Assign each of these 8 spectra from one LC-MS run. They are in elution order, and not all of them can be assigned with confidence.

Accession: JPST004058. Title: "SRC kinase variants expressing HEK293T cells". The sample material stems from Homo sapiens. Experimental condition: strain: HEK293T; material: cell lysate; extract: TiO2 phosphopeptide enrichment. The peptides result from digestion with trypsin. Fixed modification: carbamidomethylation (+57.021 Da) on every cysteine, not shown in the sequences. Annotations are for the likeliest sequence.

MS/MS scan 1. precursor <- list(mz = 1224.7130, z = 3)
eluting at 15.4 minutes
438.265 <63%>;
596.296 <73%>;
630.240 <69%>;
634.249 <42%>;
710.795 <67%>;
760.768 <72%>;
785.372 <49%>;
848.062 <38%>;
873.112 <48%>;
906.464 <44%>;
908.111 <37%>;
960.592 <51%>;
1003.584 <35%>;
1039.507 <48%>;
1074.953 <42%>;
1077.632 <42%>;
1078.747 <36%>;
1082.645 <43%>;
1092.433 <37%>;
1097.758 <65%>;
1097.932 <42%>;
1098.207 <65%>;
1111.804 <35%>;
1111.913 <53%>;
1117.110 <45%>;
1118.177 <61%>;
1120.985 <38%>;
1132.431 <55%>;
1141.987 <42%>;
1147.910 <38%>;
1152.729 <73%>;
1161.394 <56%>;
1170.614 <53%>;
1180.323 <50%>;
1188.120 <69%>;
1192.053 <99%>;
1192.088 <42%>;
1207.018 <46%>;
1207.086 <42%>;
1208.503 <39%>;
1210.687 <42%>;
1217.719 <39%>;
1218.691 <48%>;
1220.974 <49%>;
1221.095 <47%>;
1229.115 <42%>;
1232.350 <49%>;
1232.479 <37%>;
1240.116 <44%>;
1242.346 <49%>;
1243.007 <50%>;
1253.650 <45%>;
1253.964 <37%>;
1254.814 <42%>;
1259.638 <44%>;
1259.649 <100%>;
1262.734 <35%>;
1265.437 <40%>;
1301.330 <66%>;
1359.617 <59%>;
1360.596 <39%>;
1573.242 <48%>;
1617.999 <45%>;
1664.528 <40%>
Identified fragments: no assignments
Match: not identified

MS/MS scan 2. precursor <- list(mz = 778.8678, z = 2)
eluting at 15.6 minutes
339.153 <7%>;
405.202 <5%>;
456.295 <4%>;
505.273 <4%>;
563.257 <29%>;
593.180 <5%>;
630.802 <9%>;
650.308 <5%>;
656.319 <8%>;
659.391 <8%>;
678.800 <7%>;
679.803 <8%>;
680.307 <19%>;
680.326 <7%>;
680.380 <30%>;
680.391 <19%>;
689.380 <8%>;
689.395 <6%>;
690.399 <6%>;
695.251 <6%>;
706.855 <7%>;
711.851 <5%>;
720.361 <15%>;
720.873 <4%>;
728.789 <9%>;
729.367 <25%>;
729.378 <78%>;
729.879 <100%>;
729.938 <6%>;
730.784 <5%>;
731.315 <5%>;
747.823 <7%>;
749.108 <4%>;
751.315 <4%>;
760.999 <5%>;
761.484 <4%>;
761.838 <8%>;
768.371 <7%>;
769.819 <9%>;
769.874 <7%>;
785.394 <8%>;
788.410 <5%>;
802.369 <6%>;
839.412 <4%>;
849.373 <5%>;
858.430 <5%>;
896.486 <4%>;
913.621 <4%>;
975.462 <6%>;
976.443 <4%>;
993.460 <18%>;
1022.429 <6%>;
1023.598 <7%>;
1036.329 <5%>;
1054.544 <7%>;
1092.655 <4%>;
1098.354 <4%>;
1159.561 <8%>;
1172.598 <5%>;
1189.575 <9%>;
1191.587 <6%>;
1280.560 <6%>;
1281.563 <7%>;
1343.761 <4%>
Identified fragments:
y3 +ETR: 405.202
y6 +NPL: 729.378
y7 +E: 858.430
b11: 1281.563
b9-NH3: 1022.429
precursor-H2O(2+): 769.874
Match: SPEFTHENPLETR
Estimated probability: 40%
Lower-ranked matches: something unlisted, probability 60%

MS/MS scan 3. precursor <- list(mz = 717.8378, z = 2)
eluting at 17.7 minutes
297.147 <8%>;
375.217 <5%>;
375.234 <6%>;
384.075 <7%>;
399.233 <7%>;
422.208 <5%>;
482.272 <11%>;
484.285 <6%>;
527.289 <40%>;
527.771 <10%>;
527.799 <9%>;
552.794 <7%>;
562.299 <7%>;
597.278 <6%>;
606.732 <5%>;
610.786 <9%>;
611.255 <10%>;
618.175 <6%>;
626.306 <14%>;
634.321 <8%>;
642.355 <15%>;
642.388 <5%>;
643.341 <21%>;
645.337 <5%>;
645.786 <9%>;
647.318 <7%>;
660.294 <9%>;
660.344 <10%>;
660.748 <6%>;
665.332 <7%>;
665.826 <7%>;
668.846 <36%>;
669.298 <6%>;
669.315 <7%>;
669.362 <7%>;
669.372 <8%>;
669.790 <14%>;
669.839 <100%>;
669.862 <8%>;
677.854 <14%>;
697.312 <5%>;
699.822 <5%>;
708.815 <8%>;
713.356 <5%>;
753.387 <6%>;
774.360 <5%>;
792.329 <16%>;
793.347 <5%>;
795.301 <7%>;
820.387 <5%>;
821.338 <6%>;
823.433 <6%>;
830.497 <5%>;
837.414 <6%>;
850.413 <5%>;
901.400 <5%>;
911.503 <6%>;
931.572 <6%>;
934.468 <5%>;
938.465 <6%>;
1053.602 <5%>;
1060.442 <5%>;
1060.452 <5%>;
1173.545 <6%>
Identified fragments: no assignments
Match: unknown

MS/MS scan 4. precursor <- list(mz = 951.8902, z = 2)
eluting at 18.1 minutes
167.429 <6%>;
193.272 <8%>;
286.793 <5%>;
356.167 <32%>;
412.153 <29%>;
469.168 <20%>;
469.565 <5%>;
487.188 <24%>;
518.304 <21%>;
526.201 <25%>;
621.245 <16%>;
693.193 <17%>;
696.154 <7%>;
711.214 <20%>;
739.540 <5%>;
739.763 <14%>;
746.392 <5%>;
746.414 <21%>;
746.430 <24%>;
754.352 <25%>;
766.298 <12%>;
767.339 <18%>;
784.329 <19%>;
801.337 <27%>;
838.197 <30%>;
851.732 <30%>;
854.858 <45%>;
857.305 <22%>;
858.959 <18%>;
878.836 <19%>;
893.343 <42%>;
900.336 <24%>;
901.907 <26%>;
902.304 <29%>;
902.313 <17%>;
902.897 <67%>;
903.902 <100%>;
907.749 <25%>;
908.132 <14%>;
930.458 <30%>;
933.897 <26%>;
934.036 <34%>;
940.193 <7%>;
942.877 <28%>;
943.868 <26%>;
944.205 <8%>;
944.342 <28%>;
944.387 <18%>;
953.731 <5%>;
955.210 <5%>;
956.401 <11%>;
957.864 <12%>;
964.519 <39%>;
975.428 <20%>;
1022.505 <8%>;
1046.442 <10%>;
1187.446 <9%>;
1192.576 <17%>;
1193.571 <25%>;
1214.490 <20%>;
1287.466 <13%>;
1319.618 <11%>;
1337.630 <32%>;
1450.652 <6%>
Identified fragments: no assignments
Match: unassigned

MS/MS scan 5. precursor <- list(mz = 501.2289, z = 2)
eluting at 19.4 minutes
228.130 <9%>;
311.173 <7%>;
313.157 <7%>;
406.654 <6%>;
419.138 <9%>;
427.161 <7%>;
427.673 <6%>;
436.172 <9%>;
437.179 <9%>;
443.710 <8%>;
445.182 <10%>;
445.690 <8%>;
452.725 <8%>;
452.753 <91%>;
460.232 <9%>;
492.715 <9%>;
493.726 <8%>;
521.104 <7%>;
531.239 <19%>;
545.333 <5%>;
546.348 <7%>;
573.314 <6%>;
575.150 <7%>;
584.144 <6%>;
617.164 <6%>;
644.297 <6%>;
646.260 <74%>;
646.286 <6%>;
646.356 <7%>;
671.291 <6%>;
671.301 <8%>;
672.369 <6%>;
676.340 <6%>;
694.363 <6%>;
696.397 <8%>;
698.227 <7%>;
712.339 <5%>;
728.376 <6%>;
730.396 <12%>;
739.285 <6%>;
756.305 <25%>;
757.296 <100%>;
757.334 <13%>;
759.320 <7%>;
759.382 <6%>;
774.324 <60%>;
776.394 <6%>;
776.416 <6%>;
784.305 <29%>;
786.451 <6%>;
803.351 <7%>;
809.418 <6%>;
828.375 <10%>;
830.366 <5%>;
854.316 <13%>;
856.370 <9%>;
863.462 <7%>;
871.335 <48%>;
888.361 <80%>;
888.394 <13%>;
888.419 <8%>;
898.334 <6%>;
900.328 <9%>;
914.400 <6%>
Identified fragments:
y3 +Y(ph)IR: 531.239
y4 +D: 646.260
y5 +Q: 774.324
y6 +N: 888.361
b2 +IN: 228.130
y5-H2O: 756.305
y5-NH3: 757.296
y6-NH3: 871.335
y6-NH3(2+): 436.172
precursor-NH3(2+): 492.715
Match: INQDY(ph)IR
Estimated probability: 75%
Lower-ranked matches: something unlisted, probability 25%

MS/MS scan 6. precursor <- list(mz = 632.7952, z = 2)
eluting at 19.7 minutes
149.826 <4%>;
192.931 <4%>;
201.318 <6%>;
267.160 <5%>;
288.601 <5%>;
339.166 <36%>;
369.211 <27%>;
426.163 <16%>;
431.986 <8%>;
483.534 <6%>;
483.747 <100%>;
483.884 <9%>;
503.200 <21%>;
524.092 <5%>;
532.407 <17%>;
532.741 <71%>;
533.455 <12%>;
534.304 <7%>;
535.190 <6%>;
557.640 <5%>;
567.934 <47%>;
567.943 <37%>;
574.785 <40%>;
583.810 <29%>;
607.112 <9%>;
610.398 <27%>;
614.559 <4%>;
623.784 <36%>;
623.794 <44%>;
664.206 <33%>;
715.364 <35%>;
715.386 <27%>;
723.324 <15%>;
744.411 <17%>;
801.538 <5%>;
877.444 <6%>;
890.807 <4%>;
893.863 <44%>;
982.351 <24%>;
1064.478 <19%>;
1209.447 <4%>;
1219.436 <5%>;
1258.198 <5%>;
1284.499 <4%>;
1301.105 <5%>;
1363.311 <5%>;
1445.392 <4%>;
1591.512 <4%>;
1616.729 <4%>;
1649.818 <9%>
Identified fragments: no assignments
Match: none found

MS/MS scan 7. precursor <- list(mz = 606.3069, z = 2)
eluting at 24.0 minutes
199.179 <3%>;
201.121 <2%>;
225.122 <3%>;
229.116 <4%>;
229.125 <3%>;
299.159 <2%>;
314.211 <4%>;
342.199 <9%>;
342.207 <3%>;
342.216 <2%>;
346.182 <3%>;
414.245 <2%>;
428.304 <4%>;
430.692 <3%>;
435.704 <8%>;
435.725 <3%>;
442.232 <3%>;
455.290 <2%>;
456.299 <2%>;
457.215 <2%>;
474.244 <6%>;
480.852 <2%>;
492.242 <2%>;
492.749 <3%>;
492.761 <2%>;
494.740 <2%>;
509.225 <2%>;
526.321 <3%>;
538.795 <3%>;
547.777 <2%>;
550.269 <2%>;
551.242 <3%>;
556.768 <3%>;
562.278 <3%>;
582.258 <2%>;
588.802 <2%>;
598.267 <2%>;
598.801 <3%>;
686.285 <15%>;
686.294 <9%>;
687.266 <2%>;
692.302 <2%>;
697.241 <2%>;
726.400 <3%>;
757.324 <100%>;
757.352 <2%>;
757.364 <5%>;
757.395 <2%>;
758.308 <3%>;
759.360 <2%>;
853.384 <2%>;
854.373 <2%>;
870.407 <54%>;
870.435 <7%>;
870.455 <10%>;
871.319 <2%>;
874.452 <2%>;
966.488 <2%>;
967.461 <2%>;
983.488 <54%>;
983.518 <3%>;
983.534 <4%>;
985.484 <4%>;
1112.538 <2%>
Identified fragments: no assignments
Match: unknown

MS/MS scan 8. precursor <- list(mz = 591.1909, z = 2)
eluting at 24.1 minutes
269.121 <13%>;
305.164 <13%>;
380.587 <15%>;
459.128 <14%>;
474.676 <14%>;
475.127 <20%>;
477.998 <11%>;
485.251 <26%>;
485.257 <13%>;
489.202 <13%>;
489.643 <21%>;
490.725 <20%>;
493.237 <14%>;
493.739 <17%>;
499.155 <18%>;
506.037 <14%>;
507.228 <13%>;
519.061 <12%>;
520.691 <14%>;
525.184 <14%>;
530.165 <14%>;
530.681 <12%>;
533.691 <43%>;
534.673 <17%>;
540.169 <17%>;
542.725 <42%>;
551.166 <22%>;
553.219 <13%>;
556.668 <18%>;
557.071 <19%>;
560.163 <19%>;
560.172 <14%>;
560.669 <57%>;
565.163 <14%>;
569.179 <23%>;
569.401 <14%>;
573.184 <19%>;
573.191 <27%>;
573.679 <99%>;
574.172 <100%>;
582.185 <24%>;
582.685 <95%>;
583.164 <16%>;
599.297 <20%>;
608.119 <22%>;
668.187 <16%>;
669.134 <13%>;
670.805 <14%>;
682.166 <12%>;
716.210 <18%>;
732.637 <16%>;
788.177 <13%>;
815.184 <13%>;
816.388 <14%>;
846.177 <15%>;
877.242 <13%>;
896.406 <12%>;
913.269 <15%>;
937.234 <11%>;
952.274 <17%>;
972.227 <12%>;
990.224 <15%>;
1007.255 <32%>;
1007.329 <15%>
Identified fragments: no assignments
Match: no peptide assigned